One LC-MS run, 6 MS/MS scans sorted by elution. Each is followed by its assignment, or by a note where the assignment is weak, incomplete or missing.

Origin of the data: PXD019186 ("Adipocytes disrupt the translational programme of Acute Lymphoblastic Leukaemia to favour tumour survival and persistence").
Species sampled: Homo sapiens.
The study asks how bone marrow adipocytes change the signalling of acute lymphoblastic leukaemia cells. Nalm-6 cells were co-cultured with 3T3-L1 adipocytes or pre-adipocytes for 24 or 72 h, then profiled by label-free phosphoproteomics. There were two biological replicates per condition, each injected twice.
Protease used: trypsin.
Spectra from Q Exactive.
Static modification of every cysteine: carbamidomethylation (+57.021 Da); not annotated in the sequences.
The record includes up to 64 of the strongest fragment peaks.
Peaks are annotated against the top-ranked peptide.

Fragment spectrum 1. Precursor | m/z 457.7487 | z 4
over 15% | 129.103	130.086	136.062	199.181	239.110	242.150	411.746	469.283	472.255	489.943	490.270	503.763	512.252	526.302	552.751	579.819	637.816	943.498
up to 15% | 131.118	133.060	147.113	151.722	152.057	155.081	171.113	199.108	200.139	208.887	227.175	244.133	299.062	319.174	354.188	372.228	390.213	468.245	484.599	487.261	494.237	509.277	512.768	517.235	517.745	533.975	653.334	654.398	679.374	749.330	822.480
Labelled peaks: 147.113 y1 +K; 372.228 y3 +PQ; 469.283 y4 +P; 526.302 y5 +G; 654.398 y6 +K; 822.480 y8 +PA; 411.746 y8²⁺; 637.816 y12²⁺; 468.245 y13³⁺ +K; 227.175 b2 +IL; 503.763 b9²⁺; 129.103 y1-H2O; 130.086 y1-NH3; 509.277 y5-NH3; 199.181 a2
First choice: ILQAKPTSS(ph)PAKGPPQK
Confidence: 0.60
Other contenders: ILQAKPTS(ph)SPAKGPPQK (prob. 0.25); ILQAKPT(ph)SSPAKGPPQK (prob. 0.15)
These differ only in where the modification sits.
Precursor neutral mass: 1826.966 Da

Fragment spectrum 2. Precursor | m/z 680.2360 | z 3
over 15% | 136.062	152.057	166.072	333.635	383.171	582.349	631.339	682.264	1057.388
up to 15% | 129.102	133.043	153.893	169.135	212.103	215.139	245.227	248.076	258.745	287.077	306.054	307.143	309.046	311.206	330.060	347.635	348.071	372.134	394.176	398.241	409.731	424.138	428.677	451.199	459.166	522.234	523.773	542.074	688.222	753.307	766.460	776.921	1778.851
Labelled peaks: 307.143 y2 +CK; 394.176 y3 +S; 451.199 y4 +G; 522.234 y5 +A; 682.264 y6 +C; 753.307 y7 +A; 1057.388 y10 +GSC; 212.103 b2 +PN; 372.134 b3 +C; 459.166 b4 +S; 129.102 y1-H2O; 688.222 b6-H3PO4; 133.043 C(cam) immonium
First choice: PNCSCS(ph)PVGSCACAGSCK
Confidence: 0.98
Other contenders: none found
Elemental formula: C72H120N25O32PS5; Precursor mass error: -0.5 ppm; Precursor neutral mass: 2037.686 Da; Termini: one end was not made by the enzyme; Stretches of unproven order: P1-N2, C5-V8, G9-C11, C17-K18

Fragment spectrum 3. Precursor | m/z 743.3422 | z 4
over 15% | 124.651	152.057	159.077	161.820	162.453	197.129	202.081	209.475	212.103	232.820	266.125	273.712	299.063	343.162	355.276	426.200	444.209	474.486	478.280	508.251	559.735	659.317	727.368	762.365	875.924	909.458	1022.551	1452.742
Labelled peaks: 659.317 y6; 909.458 y8 +HI; 1022.551 y9 +L; 875.924 y16²⁺; 266.125 b3 +AGH; 478.280 b5 +VL
First choice: AGHVLSSS(ph)AGNSAPNSPMAMLHIGSNPER via the M+1 peak
Confidence: 0.15
Other contenders: AGHVLS(ph)SSAGNSAPNSPMAMLHIGSNPER via the M+1 peak (prob. 0.15); AGHVLSS(ph)SAGNSAPNSPMAMLHIGSNPER via the M+1 peak (prob. 0.15); AGHVLSSSAGNS(ph)APNSPMAMLHIGSNPER via the M+1 peak (prob. 0.10)
These differ only in where the modification sits.
Precursor neutral mass: 2969.340 Da (M+1 peak)

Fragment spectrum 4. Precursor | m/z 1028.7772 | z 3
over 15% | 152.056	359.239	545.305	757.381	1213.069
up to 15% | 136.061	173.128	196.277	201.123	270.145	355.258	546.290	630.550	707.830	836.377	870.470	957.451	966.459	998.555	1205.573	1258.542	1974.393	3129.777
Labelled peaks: 359.239 y3 +LAR; 545.305 y5 +AD; 757.381 y7 +PD; 870.470 y8 +L; 998.555 y9 +K; 201.123 b2 +LS; 966.459 y18-H3PO4²⁺; 270.145 b3-H2O; 173.128 a2
First choice: LSSSSPGATVS(ph)PS(ph)SSDAEYDKLPDADLAR via the M+1 peak
Confidence: 0.15
Other contenders: LSSSSPGATVS(ph)PSSS(ph)DAEYDKLPDADLAR via the M+1 peak (prob. 0.15); LSSSSPGATVS(ph)PSS(ph)SDAEYDKLPDADLAR via the M+1 peak (prob. 0.10); LSSSS(ph)PGATVSPS(ph)SSDAEYDKLPDADLAR via the M+1 peak (prob. 0.10)
These differ only in where the modification sits.
Precursor neutral mass: 3083.310 Da (M+1 peak)

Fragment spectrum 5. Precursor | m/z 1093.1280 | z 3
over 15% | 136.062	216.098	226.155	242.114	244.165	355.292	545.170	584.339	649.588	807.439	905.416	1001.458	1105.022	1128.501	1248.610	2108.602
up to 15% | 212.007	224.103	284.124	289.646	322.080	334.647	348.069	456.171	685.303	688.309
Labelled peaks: 244.165 y2 +PK; 584.339 y6; 905.416 y9 +PGS(ph); 216.098 b2 +TN; 1248.610 b12; 226.155 y2-H2O; 807.439 y9-H3PO4; 1128.501 y12-H3PO4; 224.103 internal PGS-H2O; 242.114 internal PGS; 322.080 internal PGS(ph)
First choice: TNLTSQSSTTNLPGS(ph)PGSPGSPGS(ph)PGS(ph)PGSVPK
Confidence: 0.25
Other contenders: TNLTSQSSTTNLPGSPGS(ph)PGSPGS(ph)PGS(ph)PGSVPK (prob. 0.20); TNLTSQSSTTNLPGS(ph)PGSPGS(ph)PGSPGS(ph)PGSVPK (prob. 0.05); TNLTSQSSTTNLPGSPGS(ph)PGS(ph)PGSPGS(ph)PGSVPK (prob. 0.05)
These differ only in where the modification sits.
Precursor neutral mass: 3276.362 Da

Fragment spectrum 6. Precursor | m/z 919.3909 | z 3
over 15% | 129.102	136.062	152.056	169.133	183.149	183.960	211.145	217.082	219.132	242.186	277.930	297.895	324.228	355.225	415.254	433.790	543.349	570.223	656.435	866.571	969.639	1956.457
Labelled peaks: 219.132 y2 +SL; 415.254 y4 +PV; 543.349 y5 +K; 656.435 y6 +L; 866.571 y8 +PI; 433.790 y8²⁺; 324.228 internal PIL
First choice: S(ph)KDEEEDEESDDADDTPILKPVSL
Confidence: 0.30
Other contenders: SKDEEEDEES(ph)DDADDTPILKPVSL (prob. 0.15); SKDEEEDEESDDADDT(ph)PILKPVSL (prob. 0.15)
These differ only in where the modification sits.
Precursor neutral mass: 2755.151 Da